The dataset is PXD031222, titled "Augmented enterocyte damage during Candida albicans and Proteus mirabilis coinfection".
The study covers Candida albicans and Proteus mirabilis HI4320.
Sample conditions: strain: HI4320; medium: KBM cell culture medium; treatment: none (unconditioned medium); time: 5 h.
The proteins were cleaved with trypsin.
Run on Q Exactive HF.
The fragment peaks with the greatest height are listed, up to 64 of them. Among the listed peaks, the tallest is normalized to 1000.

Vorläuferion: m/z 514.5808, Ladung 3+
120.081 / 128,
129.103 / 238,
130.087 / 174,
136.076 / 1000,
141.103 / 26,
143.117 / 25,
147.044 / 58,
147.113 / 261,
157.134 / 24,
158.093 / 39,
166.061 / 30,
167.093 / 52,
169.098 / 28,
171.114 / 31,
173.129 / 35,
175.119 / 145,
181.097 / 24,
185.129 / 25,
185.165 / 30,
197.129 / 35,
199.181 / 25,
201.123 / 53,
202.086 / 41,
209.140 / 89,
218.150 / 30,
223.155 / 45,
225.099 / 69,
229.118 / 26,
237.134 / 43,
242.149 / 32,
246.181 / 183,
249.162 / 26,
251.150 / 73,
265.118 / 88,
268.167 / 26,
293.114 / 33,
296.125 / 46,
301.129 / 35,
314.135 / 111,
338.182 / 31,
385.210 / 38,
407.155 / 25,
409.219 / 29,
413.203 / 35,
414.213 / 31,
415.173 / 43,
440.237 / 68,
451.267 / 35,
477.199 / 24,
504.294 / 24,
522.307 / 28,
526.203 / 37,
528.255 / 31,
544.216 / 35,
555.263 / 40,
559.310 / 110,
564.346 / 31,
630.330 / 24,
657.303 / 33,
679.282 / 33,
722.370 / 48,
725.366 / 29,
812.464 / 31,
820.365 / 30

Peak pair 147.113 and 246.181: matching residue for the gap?
Between the peaks lies a gap of 99.068, matching valine (V), for which the residue mass is 99.068.

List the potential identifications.
YENYHLYPTDVK (confidence 98%)

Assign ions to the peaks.
147.113: y1, 246.181: y2, 559.310: y5, 722.370: y6, 293.114: b2, 407.155: b3, 820.365: b6, 129.103: y1-H2O, 130.087: y1-NH3, 265.118: a2, 223.155: int HL-CO, 251.150: int HL, 296.125: int PTD-H2O, 301.129: int YH, 314.135: int PTD, 413.203: int PTDV, 414.213: int YHL, 415.173: int NYH, 477.199: int YPTD, 528.255: int NYHL, 544.216: int ENYH, 136.076: imm. Y

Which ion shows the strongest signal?
m/z 136.076 corresponds to imm. Y, i.e. the immonium ion of tyrosine.

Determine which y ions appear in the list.
y1, y2, y5 and y6.

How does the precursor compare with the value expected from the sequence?
Referenced to the computed m/z of 514.5805, the error is +0.5 ppm.